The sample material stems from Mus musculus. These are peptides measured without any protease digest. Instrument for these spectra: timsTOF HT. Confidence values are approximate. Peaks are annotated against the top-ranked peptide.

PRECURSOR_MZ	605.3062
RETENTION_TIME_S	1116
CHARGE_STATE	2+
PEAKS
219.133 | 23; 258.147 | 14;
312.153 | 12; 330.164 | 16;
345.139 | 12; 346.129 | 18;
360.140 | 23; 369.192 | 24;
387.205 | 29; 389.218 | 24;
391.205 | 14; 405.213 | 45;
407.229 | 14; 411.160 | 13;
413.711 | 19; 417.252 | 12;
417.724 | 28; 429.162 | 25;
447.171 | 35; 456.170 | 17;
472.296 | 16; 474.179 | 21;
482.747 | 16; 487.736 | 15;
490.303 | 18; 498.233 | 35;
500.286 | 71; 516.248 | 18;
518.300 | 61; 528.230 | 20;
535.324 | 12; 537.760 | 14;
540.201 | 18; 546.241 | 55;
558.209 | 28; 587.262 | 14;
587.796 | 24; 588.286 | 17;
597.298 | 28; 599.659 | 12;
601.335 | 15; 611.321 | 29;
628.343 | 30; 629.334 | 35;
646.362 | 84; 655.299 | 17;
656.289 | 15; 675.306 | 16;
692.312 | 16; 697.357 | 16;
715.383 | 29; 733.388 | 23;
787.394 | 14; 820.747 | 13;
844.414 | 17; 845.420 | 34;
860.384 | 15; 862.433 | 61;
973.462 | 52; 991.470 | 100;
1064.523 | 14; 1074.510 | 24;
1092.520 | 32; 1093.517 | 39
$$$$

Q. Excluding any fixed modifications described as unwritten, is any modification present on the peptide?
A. No, none.

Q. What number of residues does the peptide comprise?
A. The peptide has 10 residues.

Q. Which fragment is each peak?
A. 219.133: y2, 692.312: y6, 258.147: b2, 405.213: b3, 518.300: b4, 646.362: b5, 733.388: b6, 862.433: b7, 991.470: b8, 1092.520: b9, 330.164: y3-H2O, 546.241: y5-H2O, 787.394: y7-H2O, 387.205: b3-H2O, 500.286: b4-H2O, 628.343: b5-H2O, 629.334: b5-NH3, 715.383: b6-H2O, 844.414: b7-H2O, 845.420: b7-NH3, 973.462: b8-H2O, 487.736: b8-NH3 2+, 1074.510: b9-H2O, 537.760: b9-H2O 2+, 490.303: a4, 1064.523: a9, 345.139: int QSE, 360.140: int EET, 389.218: int FLQ, 447.171: int SEET, 1093.517: b9 iso1

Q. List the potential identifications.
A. {"EKFLQSEETV": "99%"}

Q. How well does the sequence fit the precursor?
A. Theoretical m/z = 605.3035, thus error = +4.4 ppm.

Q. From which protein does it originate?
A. Seminal vesicle secretory protein 4 (Svs4, P18419), residues 26 to 35.